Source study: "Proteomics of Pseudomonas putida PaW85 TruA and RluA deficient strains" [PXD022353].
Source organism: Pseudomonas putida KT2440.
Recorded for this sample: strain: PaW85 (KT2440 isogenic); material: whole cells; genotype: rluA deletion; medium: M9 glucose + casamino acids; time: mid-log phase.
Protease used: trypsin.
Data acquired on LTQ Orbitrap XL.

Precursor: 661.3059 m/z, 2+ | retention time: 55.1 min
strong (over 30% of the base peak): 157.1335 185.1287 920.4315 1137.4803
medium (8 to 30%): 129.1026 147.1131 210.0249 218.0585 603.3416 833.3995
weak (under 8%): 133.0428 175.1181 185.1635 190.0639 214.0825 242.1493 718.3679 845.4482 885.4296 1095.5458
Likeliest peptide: AIGC[Carbamidomethyl]SN[Deamidated]DGQASLK
Certainty: near certain, 98%
Mods: carbamidomethylation on C4 and deamidation on N6 | Elemental formula: C52H88N16O22S | Calculated monoisotopic mass: 1320.5980 Da | Error: -0.6 ppm | Backbone bonds with an ion: 7 of 12 | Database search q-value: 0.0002 | Residues whose order the peaks leave open: A1-I2, G8-L12
Assigned peaks: 147.1131 is y1, 603.3416 is y6, 718.3679 is y7, 833.3995 is y8, 920.4315 is y9, 1137.4803 is y11, 185.1287 is b2, 242.1493 is b3, 129.1026 is y1-H2O, 157.1335 is a2, 190.0639 is int. GC[Carbamidomethyl]-CO, 218.0585 is int. GC[Carbamidomethyl], 133.0428 is Imm-C(cam)